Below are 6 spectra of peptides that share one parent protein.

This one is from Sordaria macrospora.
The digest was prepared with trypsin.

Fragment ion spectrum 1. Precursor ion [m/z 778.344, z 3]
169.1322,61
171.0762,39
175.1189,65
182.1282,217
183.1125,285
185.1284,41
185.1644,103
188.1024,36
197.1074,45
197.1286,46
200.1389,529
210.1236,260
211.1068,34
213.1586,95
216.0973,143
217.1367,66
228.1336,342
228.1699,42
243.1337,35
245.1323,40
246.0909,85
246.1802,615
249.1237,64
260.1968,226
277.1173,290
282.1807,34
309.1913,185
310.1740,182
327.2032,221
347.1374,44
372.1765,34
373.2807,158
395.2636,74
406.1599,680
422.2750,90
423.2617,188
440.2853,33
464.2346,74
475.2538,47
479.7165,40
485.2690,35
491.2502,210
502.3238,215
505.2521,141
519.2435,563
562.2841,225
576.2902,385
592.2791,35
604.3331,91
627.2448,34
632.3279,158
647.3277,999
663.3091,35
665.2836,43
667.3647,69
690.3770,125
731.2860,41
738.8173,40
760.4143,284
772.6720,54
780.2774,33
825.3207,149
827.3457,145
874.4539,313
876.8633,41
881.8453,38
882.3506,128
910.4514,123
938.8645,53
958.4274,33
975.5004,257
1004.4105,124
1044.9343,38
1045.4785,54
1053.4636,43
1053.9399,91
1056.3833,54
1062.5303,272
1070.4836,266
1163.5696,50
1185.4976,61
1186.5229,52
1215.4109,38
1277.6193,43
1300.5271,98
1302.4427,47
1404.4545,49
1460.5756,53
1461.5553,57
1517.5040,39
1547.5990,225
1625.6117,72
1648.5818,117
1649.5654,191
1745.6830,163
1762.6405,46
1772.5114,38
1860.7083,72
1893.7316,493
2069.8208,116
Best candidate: QVVIMNTSC[Carbamidomethyl]DDC[Carbamidomethyl]GYKSNDVK
Posterior probability: 99%
Fragment assignments:
m/z 200.1389: a2
m/z 210.1236: b2-H2O
m/z 211.1068: b2-NH3
m/z 228.1336: b2
m/z 228.1699: y2-H2O
m/z 246.1802: y2
m/z 309.1913: b3-H2O
m/z 310.1740: b3-NH3
m/z 327.2032: b3
m/z 347.1374: MNT internal
m/z 422.2750: b4-H2O
m/z 423.2617: b4-NH3
m/z 440.2853: b4
m/z 475.2538: y4
m/z 562.2841: y5
m/z 667.3647: b6-H2O
m/z 690.3770: y6
m/z 772.6720: prec-NH3^3+
m/z 881.8453: y15^2+
m/z 910.4514: y8
m/z 938.8645: y16-NH3^2+
m/z 1044.9343: y18-NH3^2+
m/z 1053.4636: y18^2+
m/z 1070.4836: y9
m/z 1185.4976: y10
m/z 1300.5271: y11
m/z 1460.5756: y12
m/z 1547.5990: y13
m/z 1625.6117: b14-H2O
m/z 1745.6830: y15-NH3
m/z 1893.7316: y16
m/z 2069.8208: b18-H2O

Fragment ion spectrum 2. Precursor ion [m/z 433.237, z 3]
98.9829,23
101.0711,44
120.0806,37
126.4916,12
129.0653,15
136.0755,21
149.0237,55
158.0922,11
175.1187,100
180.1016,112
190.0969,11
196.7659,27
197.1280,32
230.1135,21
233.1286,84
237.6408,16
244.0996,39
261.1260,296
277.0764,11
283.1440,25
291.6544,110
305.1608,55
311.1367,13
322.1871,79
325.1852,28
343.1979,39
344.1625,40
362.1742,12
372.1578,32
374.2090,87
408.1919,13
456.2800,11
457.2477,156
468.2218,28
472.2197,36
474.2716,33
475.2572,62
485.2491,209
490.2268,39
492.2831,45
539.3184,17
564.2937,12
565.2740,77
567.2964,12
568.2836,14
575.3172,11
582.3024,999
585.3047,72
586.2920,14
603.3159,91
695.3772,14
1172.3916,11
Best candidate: LM[Oxidation]LTQIPYFR
Posterior probability: 99%
Fragment assignments:
m/z 101.0711: imm. Q
m/z 120.0806: imm. F
m/z 136.0755: imm. Y
m/z 158.0922: y1-NH3
m/z 175.1187: y1
m/z 197.1280: b2-CH4SO
m/z 230.1135: TQ internal
m/z 233.1286: a2
m/z 261.1260: b2
m/z 283.1440: y4-NH3^2+
m/z 291.6544: y4^2+
m/z 305.1608: y2-NH3
m/z 311.1367: YF internal
m/z 322.1871: y2
m/z 325.1852: LTQ-H2O internal
m/z 343.1979: LTQ internal
m/z 344.1625: M[Oxidation]LT-H2O internal
m/z 362.1742: M[Oxidation]LT internal
m/z 374.2090: b3
m/z 408.1919: PYF internal
m/z 456.2800: LTQI internal
m/z 457.2477: b4-H2O
m/z 468.2218: y3-NH3
m/z 475.2572: b4
m/z 485.2491: y3
m/z 539.3184: b5-CH4SO
m/z 564.2937: y4-H2O
m/z 565.2740: y4-NH3
m/z 575.3172: a5
m/z 582.3024: y4
m/z 585.3047: b5-H2O
m/z 586.2920: b5-NH3
m/z 603.3159: b5

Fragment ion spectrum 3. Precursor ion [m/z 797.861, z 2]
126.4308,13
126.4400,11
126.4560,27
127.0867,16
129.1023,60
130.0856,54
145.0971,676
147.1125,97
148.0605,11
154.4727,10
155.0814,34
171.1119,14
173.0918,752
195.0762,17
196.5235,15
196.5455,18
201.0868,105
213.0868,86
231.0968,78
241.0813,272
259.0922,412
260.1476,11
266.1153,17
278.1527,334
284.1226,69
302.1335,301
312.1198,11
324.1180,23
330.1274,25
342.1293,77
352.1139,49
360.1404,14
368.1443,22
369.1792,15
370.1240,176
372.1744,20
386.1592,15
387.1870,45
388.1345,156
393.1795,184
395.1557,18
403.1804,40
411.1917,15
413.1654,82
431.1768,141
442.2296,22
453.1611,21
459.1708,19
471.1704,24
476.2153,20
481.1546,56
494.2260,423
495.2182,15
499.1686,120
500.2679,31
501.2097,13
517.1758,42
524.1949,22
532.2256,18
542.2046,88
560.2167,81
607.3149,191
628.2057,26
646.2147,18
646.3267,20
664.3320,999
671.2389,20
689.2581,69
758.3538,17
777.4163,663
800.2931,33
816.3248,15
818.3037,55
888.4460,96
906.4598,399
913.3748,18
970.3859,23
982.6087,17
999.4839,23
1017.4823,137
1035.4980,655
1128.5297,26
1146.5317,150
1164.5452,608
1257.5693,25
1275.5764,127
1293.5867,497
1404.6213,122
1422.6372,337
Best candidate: TAEEEEELGLTDMK
Posterior probability: 99%
Fragment assignments:
m/z 129.1023: y1-H2O
m/z 130.0856: y1-NH3
m/z 145.0971: a2
m/z 147.1125: y1
m/z 155.0814: b2-H2O
m/z 171.1119: LG internal
m/z 173.0918: b2
m/z 201.0868: AE internal
m/z 231.0968: EE-CO internal
m/z 241.0813: EE-H2O internal
m/z 259.0922: EE internal
m/z 278.1527: y2
m/z 284.1226: b3-H2O
m/z 302.1335: b3
m/z 312.1198: AEE-H2O internal
m/z 330.1274: AEE internal
m/z 370.1240: EEE-H2O internal
m/z 372.1744: EEL internal
m/z 387.1870: GLTD internal
m/z 388.1345: EEE internal
m/z 393.1795: y3
m/z 403.1804: a4
m/z 413.1654: b4-H2O
m/z 431.1768: b4
m/z 459.1708: AEEE internal
m/z 476.2153: y4-H2O
m/z 494.2260: y4
m/z 517.1758: EEEE internal
m/z 532.2256: a5
m/z 542.2046: b5-H2O
m/z 560.2167: b5
m/z 607.3149: y5
m/z 646.3267: y6-H2O
m/z 664.3320: y6
m/z 689.2581: b6
m/z 777.4163: y7
m/z 800.2931: b7-H2O
m/z 818.3037: b7
m/z 888.4460: y8-H2O
m/z 906.4598: y8
m/z 913.3748: b8-H2O
m/z 1017.4823: y9-H2O
m/z 1035.4980: y9
m/z 1146.5317: y10-H2O
m/z 1164.5452: y10
m/z 1275.5764: y11-H2O
m/z 1293.5867: y11
m/z 1404.6213: y12-H2O
m/z 1422.6372: y12

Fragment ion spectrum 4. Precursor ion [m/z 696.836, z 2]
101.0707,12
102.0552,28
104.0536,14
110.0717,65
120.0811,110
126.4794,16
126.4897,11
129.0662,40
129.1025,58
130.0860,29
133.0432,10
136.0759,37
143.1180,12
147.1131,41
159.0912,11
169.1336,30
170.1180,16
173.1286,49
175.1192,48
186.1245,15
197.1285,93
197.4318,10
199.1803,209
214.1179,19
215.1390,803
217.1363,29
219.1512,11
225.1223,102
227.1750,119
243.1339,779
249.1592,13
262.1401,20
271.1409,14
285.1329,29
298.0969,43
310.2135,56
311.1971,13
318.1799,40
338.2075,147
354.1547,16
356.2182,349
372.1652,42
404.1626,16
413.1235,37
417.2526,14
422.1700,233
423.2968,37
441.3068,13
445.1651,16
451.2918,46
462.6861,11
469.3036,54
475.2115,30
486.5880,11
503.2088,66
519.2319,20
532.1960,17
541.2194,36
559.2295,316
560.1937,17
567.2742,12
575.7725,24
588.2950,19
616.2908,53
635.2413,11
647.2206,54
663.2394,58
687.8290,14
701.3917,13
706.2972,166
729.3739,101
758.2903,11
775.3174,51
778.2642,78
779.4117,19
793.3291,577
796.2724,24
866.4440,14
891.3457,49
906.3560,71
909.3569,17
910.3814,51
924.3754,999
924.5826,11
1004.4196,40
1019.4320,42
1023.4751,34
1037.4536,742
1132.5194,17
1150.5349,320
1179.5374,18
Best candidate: EIIIMSFHC[Carbamidomethyl]DK
Posterior probability: 99%
Fragment assignments:
m/z 102.0552: a1
m/z 104.0536: imm. M
m/z 110.0717: imm. H
m/z 120.0811: imm. F
m/z 129.1025: y1-H2O
m/z 130.0860: y1-NH3
m/z 133.0432: imm. C(cam)
m/z 147.1131: y1
m/z 199.1803: II-CO internal
m/z 215.1390: a2
m/z 225.1223: b2-H2O
m/z 227.1750: II internal
m/z 243.1339: b2
m/z 262.1401: y2
m/z 285.1329: FH internal
m/z 298.0969: HC[Carbamidomethyl] internal
m/z 338.2075: b3-H2O
m/z 354.1547: SFH-H2O internal
m/z 356.2182: b3
m/z 372.1652: SFH internal
m/z 404.1626: y3-H2O
m/z 413.1235: HC[Carbamidomethyl]D internal
m/z 422.1700: y3
m/z 441.3068: a4
m/z 445.1651: FHC[Carbamidomethyl] internal
m/z 451.2918: b4-H2O
m/z 462.6861: y7^2+
m/z 469.3036: b4
m/z 503.2088: MSFH internal
m/z 519.2319: y8^2+
m/z 532.1960: SFHC[Carbamidomethyl] internal
m/z 541.2194: y4-H2O
m/z 559.2295: y4
m/z 560.1937: FHC[Carbamidomethyl]D internal
m/z 575.7725: y9^2+
m/z 687.8290: prec-H2O^2+
m/z 706.2972: y5
m/z 775.3174: y6-H2O
m/z 793.3291: y6
m/z 906.3560: y7-H2O
m/z 924.3754: y7
m/z 1037.4536: y8
m/z 1132.5194: y9-H2O
m/z 1150.5349: y9

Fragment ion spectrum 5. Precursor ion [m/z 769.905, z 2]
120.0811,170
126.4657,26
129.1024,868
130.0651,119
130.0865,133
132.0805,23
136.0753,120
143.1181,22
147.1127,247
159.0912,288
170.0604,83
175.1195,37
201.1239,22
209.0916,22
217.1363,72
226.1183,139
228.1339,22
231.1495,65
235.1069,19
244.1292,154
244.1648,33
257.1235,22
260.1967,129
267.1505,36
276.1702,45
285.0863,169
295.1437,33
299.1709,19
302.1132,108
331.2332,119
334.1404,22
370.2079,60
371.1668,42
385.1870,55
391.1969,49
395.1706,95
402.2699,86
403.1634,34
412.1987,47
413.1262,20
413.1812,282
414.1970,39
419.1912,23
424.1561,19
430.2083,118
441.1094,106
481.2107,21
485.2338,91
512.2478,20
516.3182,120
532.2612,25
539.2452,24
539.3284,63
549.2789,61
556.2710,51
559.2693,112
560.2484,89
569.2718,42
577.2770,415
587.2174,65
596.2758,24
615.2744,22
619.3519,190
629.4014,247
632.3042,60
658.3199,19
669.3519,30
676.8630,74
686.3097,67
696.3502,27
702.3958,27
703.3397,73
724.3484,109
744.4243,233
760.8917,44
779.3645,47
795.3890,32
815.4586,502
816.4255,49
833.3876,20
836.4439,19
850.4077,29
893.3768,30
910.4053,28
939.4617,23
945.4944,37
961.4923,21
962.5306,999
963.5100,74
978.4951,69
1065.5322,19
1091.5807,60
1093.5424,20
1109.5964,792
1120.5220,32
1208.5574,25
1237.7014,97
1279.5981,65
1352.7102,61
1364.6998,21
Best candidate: WDKFFADLNAAIK
Posterior probability: 99%
Fragment assignments:
m/z 120.0811: imm. F
m/z 129.1024: y1-H2O
m/z 130.0865: y1-NH3
m/z 147.1127: y1
m/z 159.0912: imm. W
m/z 228.1339: LN internal
m/z 244.1292: DK internal
m/z 257.1235: NAA internal
m/z 260.1967: y2
m/z 267.1505: FF-CO internal
m/z 276.1702: KF internal
m/z 295.1437: FF internal
m/z 299.1709: LNA internal
m/z 302.1132: b2
m/z 331.2332: y3
m/z 334.1404: FAD internal
m/z 370.2079: LNAA internal
m/z 391.1969: DKF internal
m/z 402.2699: y4
m/z 412.1987: b3-H2O
m/z 413.1812: b3-NH3
m/z 414.1970: ADLN internal
m/z 430.2083: b3
m/z 481.2107: FFAD internal
m/z 512.2478: b8^2+
m/z 516.3182: y5
m/z 549.2789: a4
m/z 559.2693: b4-H2O
m/z 560.2484: b4-NH3
m/z 569.2718: b9^2+
m/z 577.2770: b4
m/z 596.2758: b10-NH3^2+
m/z 619.3519: y11^2+
m/z 629.4014: y6
m/z 676.8630: y12^2+
m/z 696.3502: a5
m/z 724.3484: b5
m/z 744.4243: y7
m/z 760.8917: prec-H2O^2+
m/z 795.3890: b6
m/z 815.4586: y8
m/z 893.3768: b7-NH3
m/z 910.4053: b7
m/z 945.4944: y9-NH3
m/z 962.5306: y9
m/z 1091.5807: y10-H2O
m/z 1109.5964: y10
m/z 1120.5220: b9-NH3
m/z 1208.5574: b10
m/z 1237.7014: y11
m/z 1279.5981: b11
m/z 1352.7102: y12

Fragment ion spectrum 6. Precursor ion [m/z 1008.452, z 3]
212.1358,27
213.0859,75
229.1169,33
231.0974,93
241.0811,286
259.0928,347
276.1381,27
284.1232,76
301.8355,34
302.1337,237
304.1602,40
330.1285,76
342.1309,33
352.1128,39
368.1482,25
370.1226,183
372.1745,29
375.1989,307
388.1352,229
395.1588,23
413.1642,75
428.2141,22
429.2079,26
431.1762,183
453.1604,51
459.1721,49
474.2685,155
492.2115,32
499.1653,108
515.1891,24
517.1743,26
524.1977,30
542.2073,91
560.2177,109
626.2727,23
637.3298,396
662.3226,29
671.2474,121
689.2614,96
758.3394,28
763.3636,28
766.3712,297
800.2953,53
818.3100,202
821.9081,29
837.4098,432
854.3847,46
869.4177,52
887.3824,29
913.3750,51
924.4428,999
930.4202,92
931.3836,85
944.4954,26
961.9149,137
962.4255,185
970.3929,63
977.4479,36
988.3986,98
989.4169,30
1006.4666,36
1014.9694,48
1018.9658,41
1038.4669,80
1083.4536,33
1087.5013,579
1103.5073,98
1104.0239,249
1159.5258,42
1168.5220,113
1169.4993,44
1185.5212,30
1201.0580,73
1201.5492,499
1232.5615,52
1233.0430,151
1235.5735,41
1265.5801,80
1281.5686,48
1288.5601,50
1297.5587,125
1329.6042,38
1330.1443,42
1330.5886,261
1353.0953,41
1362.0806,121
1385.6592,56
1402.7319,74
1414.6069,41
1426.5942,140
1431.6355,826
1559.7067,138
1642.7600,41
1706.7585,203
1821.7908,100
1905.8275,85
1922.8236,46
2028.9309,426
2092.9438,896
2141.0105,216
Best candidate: TAEEEEELGLTDM[Oxidation]KTENYSAEYVAER
Posterior probability: 95%
Fragment assignments:
m/z 213.0859: TE-H2O internal
m/z 231.0974: TE internal
m/z 241.0811: EE-H2O internal
m/z 259.0928: EE internal
m/z 276.1381: M[Oxidation]K internal
m/z 284.1232: b3-H2O
m/z 302.1337: b3
m/z 304.1602: y2
m/z 330.1285: AEE internal
m/z 370.1226: EEE-H2O internal
m/z 372.1745: EEL internal
m/z 375.1989: y3
m/z 388.1352: EEE internal
m/z 413.1642: b4-H2O
m/z 431.1762: b4
m/z 459.1721: AEEE internal
m/z 474.2685: y4
m/z 492.2115: TDM[Oxidation]K internal
m/z 517.1743: EEEE internal
m/z 542.2073: b5-H2O
m/z 560.2177: b5
m/z 637.3298: y5
m/z 671.2474: b6-H2O
m/z 689.2614: b6
m/z 766.3712: y6
m/z 800.2953: b7-H2O
m/z 818.3100: b7
m/z 837.4098: y7
m/z 913.3750: b8-H2O
m/z 924.4428: y8
m/z 931.3836: b8
m/z 961.9149: y16^2+
m/z 970.3929: b9-H2O
m/z 988.3986: b9
m/z 1038.4669: y18-NH3^2+
m/z 1087.5013: y9
m/z 1103.5073: y19^2+
m/z 1159.5258: y20-NH3^2+
m/z 1201.5492: y10
m/z 1232.5615: y21^2+
m/z 1288.5601: y22-NH3^2+
m/z 1330.5886: y11
m/z 1353.0953: y23-NH3^2+
m/z 1414.6069: y12-NH3
m/z 1431.6355: y12
m/z 1642.7600: y14-CH4SO
m/z 1706.7585: y14
m/z 1821.7908: y15
m/z 1905.8275: y16-NH3
m/z 1922.8236: y16
m/z 2092.9438: y18

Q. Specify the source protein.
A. Zinc finger ZPR1-type domain-containing protein (SMACR_06257, A0A8S8ZHM8).

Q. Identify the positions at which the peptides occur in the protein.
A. LMLTQIPYFR (131-140), EIIIMSFHCDK (141-151), QVVIMNTSCDDCGYKSNDVK (348-367), WDKFFADLNAAIK (462-474), TAEEEEELGLTDMK (514-527), TAEEEEELGLTDMKTENYSAEYVAER (514-539).

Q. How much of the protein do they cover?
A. 80 of 541 residues (15%).